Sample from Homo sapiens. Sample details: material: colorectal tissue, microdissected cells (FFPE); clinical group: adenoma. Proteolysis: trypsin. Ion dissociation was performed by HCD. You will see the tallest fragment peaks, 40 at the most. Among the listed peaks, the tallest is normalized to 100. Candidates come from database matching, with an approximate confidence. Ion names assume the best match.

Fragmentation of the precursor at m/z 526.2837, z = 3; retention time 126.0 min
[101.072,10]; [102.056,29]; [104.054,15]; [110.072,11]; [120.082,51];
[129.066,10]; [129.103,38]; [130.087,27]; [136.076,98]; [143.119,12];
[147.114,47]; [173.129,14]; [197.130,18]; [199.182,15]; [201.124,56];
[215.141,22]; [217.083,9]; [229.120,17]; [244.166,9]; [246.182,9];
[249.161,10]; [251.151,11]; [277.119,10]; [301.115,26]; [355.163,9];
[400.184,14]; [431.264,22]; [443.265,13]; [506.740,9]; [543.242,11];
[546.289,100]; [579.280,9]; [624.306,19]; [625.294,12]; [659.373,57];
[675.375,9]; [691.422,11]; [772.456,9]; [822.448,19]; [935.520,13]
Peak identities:
147.114,y1
246.182,y2
431.264,y4
546.289,y5
659.373,y6
772.456,y7
935.520,y8
543.242,b5
129.103,y1-H2O
130.087,y1-NH3
624.306,b6-H2O
102.056,a1
215.141,a2
201.124,internal IN(+0.98)-CO
229.120,internal IN(+0.98)
301.115,internal ENG
400.184,internal ENGV
101.072,Imm-Q
136.076,Imm-Y
ID: EIENGVYLIN(+0.98)GQVK 99%
PTMs: deamidation on N10; Explained intensity: 69%; From protein: Protein odr-4 homolog (ODR4, Q5SWX8); Position in protein: 214-227; Order taken from the database: E1-G5, G11-Q12